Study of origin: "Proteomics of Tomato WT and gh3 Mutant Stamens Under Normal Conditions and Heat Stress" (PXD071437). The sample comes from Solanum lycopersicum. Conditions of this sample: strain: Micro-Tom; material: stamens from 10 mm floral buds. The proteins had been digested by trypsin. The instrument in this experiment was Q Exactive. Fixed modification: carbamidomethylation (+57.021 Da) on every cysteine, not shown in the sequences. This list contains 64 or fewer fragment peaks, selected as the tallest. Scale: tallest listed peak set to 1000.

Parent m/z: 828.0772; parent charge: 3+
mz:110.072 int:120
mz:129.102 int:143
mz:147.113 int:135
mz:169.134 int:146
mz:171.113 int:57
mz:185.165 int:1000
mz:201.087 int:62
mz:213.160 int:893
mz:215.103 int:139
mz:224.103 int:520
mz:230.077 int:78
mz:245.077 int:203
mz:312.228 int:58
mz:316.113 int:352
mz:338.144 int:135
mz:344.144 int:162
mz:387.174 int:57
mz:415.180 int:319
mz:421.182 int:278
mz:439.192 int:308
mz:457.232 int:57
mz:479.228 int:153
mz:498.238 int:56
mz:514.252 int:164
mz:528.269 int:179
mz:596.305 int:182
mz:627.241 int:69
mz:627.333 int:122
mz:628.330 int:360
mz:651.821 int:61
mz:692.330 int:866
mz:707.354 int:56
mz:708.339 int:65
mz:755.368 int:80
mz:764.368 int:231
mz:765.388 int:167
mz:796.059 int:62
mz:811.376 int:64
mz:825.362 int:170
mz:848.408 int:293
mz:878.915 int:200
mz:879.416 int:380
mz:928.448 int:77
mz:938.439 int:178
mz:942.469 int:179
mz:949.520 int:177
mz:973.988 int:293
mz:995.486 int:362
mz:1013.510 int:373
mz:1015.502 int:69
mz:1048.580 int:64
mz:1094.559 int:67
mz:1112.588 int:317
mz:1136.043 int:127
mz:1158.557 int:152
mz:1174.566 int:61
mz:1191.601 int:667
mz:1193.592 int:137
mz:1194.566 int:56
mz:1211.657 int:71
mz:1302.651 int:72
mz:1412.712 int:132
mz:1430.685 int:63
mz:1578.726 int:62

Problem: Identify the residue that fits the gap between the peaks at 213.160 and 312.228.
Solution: A difference of 99.068 is observed; it matches valine (V), residue mass 99.068.

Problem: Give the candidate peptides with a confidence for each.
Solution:
  LVVDEAVNDDNSVVALHPATM[+15.9949]EK [high]

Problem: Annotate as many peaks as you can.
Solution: 110.072 Imm-H | 129.102 y1-18 | 147.113 y1 | 171.113 AV internal | 185.165 a2 | 201.087 EA internal | 213.160 b2 | 215.103 VD internal | 230.077 ND internal | 245.077 DE internal | 312.228 b3 | 316.113 DEA internal | 344.144 VDE internal | 415.180 VDEA internal | 627.333 b6 | 628.330 y6-64 | 692.330 y6 | 755.368 y14-18(2+) | 765.388 y7-64 | 811.376 y7-18 | 878.915 y16(2+) | 879.416 y16(2+) isotope | 928.448 y17(2+) | 938.439 b9-17 | 942.469 y8 | 1013.510 y9 | 1048.580 y10-64 | 1094.559 y10-18 | 1112.588 y10 | 1211.657 y11 | 1412.712 y13

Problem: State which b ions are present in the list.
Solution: b2, b3 and b6.

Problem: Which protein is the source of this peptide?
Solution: Cell division cycle protein 48 homolog (LOC101266129, A0A3Q7HWE0), residues 31 to 53.